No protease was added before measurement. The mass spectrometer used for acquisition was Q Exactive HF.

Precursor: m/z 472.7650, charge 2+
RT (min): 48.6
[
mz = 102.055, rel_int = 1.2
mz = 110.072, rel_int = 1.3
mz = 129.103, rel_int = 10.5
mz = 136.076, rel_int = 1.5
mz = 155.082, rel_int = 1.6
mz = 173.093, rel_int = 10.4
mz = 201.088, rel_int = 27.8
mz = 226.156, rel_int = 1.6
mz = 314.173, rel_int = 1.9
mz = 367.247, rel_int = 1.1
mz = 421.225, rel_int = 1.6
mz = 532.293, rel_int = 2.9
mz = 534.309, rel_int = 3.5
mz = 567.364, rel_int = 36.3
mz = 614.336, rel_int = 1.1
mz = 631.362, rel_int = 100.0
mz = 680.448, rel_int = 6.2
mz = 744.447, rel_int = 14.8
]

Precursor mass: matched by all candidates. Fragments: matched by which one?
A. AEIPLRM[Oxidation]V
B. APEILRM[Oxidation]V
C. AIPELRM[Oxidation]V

The answer is A. Series b and y, matched ions: 6 for A, 2 for B and 2 for C.

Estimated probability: 99%
Fragment assignments:
421.225 y3
534.309 y4
631.362 y5
744.447 y6
201.088 b2
314.173 b3
567.364 y5-CH4SO
614.336 y5-NH3
680.448 y6-CH4SO
173.093 a2
367.247 internal PLR
102.055 imm(E)